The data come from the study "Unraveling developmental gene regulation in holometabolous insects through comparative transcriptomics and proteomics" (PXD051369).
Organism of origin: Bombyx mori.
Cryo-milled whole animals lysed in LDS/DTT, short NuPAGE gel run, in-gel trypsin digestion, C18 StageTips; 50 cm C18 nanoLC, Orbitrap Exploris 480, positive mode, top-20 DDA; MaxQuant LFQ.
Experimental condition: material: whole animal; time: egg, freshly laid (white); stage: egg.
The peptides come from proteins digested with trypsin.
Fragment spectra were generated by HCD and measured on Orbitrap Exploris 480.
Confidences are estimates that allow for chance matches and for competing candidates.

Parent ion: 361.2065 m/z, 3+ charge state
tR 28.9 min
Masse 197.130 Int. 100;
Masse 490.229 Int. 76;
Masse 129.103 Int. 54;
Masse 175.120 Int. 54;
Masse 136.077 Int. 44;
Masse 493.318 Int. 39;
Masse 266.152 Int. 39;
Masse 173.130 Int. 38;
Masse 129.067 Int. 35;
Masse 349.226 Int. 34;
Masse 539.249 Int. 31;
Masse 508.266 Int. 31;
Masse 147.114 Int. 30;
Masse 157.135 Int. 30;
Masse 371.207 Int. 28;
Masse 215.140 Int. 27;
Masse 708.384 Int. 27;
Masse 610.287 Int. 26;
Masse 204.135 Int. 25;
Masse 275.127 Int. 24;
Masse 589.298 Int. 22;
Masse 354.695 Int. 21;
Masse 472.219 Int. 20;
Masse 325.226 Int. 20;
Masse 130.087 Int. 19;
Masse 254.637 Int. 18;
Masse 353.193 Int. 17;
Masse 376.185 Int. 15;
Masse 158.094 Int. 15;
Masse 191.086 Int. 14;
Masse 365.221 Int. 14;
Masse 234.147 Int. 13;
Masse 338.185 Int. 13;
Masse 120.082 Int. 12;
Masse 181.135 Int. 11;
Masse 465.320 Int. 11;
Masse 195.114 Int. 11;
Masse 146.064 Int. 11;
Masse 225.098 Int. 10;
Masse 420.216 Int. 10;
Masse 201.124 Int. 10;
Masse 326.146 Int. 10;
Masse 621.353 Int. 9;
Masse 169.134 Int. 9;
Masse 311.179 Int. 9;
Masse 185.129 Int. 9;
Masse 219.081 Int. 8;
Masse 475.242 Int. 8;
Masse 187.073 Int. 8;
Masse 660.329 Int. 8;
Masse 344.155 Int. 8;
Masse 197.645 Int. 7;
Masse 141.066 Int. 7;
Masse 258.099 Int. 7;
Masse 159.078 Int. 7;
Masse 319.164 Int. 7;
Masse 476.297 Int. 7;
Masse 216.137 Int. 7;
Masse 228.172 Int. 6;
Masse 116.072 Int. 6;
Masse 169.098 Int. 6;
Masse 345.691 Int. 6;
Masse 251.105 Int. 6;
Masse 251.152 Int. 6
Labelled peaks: y1-NH3 (158.094), y1 (175.120), b2 (228.172), int PPA (266.152), b3 (325.226), y3-NH3 (344.155), int VPPA (365.221), a5 (465.320), y4-H2O (472.219), y4 (490.229), b5 (493.318), y5 (589.298), y6 (660.329)
Proposed peptide: KVPPAVEGER
P(correct): 99%
Not ruled out: none in contention
Chemical formula: C47H80N14O15
Calculated monoisotopic mass: 1080.5928 Da
Precursor mass error: +4.5 ppm
Matched intensity: 26%
Bond coverage: 6 of 9
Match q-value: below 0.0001
Source protein: Heat shock protein hsp 19.9 (Hsp19.9, Q5R1P7)
Residues: 145-154
Species: Bombyx mori
Precursor neutral mass: 1080.598 Da
Stretches of unproven order: K1-V2, E7-E9
Probably mixed in: LAYGDGK (2+, m/z 362.19): y1 (147.114), b2 (185.129), y2 (204.135), y3 (319.164), y4 (376.185), y5 (539.249), y6 (610.287)